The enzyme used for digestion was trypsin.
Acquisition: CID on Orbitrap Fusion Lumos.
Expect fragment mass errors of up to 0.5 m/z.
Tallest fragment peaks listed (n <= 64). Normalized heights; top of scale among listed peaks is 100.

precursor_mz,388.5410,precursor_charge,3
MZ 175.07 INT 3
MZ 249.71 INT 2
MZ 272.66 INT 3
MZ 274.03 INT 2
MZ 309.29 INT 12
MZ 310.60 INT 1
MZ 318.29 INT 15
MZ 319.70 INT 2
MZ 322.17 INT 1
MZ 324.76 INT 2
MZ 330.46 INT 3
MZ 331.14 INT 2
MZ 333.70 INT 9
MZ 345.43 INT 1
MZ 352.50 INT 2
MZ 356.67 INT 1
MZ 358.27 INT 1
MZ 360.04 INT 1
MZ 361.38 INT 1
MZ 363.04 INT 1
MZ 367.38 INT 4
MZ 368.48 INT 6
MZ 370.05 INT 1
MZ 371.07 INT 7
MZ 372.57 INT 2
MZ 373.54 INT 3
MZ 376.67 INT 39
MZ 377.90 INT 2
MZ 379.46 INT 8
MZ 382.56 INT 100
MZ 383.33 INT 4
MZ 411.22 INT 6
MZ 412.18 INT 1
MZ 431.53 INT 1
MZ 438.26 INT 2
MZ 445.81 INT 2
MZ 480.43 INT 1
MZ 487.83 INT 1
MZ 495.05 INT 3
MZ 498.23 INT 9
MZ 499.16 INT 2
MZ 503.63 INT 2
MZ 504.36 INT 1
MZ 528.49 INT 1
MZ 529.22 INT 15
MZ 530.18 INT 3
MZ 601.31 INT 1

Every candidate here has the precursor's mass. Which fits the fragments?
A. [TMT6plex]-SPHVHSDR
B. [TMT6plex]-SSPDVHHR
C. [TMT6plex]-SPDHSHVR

Result: C, [TMT6plex]-SPDHSHVR. b and y ion matches: 2 for A, 2 for B and 10 for C.

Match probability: 95%
Annotated peaks:
175.07 → y1
249.71 → y4++
309.29 → y5-H2O++
318.29 → y5++
333.70 → b4++
382.56 → precursor-H2O+++
411.22 → y3
412.18 → y3 M+1
498.23 → y4
499.16 → y4 M+1
529.22 → b3
530.18 → b3 M+1